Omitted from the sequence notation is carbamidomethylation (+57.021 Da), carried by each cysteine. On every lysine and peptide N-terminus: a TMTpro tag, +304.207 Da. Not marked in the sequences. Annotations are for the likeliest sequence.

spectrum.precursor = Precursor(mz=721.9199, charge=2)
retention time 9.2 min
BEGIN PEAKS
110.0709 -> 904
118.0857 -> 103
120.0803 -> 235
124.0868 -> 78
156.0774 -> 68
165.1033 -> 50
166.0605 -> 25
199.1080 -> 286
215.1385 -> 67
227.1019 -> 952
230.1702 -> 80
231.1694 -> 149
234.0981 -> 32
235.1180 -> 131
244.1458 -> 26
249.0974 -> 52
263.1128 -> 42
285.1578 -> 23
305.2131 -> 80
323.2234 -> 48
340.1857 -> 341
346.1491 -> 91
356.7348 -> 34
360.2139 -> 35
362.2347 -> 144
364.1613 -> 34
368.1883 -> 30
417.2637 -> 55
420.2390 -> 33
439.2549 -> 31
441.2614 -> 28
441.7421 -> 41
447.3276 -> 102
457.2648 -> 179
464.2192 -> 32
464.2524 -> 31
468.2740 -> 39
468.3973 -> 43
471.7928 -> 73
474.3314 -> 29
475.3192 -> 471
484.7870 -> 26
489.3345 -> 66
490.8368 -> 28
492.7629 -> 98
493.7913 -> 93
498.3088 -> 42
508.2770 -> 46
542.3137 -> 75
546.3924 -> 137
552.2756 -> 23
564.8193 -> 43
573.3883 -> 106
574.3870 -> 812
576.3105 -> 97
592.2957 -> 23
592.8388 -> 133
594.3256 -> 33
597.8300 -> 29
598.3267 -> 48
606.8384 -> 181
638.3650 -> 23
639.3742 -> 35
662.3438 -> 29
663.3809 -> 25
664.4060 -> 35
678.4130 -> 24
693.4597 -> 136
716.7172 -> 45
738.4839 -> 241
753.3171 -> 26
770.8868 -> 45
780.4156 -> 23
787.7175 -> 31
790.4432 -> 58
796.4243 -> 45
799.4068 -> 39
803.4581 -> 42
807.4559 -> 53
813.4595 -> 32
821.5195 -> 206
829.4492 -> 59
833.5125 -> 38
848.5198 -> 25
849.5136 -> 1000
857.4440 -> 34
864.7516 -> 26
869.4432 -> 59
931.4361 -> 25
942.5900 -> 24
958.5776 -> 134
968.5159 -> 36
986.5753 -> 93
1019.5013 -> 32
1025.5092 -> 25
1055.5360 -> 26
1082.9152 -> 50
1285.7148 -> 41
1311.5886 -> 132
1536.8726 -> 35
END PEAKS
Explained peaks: 110.0709 immonium H; 118.0857 y1+; 120.0803 immonium F; 199.1080 int PE-CO; 227.1019 int PE; 231.1694 y2+; 235.1180 int HP; 305.2131 tag ion; 340.1857 int PEI; 346.1491 int HPE-H2O; 360.2139 y3+; 362.2347 b1+; 364.1613 int HPE; 439.2549 y4-H2O+; 447.3276 a2+; 457.2648 y4+; 475.3192 b2+; 484.7870 b6-H2O++; 493.7913 b6++; 542.3137 b7++; 546.3924 a3+; 574.3870 b3+; 576.3105 y5-H2O+; 594.3256 y5+; 597.8300 b8-H2O++; 598.3267 b8-NH3++; 606.8384 b8++; 663.3809 b9++; 821.5195 a5+; 849.5136 b5+; 869.4432 y7+; 958.5776 a6+; 968.5159 y8+; 986.5753 b6+
Proposed peptide: GIVFQHPEIV, very high, 99%
Modified residues: only the fixed ones | Matched intensity: 70% | Bond coverage: 8 of 9 | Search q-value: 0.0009 | From protein: Laminin subunit alpha-2 (LAMA2, P24043) | Location: 1209-1218 | Species: Homo sapiens | Measured neutral mass: 1441.825 Da

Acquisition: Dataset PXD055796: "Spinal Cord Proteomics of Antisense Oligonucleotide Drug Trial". Taxon: Homo sapiens. Sample conditions: run type: fraction series; material: spinal cord tissue; extract: high-pH reversed-phase peptide fraction; fraction: 87. The digestion used trypsin. Spectra from Orbitrap Astral, fragmentation method HCD.